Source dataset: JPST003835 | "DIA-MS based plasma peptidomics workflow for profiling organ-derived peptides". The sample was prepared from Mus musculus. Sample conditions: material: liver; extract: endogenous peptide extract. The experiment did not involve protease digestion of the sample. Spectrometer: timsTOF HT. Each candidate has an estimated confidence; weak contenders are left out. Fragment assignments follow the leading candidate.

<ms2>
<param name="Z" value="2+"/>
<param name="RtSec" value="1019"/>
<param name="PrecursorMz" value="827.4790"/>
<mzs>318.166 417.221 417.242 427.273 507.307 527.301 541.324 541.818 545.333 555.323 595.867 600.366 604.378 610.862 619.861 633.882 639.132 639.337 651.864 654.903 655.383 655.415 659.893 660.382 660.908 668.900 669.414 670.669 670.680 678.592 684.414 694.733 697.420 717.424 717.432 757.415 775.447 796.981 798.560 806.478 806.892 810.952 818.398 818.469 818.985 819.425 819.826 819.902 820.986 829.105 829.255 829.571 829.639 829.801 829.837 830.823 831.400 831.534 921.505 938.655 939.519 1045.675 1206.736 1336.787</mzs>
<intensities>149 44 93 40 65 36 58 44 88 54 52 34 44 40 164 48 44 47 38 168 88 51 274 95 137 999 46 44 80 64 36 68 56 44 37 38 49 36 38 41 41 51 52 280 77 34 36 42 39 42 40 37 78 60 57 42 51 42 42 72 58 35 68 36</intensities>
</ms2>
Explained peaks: {"318.17": "y3", "417.24": "y4", "545.33": "y5", "527.30": "b4", "655.38": "b5", "939.52": "b7", "555.32": "b9++", "1336.79": "b11", "668.90": "b11++", "717.42": "b12++", "697.42": "y7-H2O", "633.88": "y11-NH3++", "921.51": "b7-H2O", "610.86": "b10-NH3++", "659.89": "b11-H2O++", "660.38": "b11-NH3++", "818.47": "precursor-H2O++"}
Peptide call: EQLRKHFGIKVPTT, probability 99%
Formula: C75H124N22O20; Bond coverage: 7 of 13; From protein: Mitochondrial dicarboxylate carrier (Slc25a10, Q9QZD8); Neutral mass: 1652.943 Da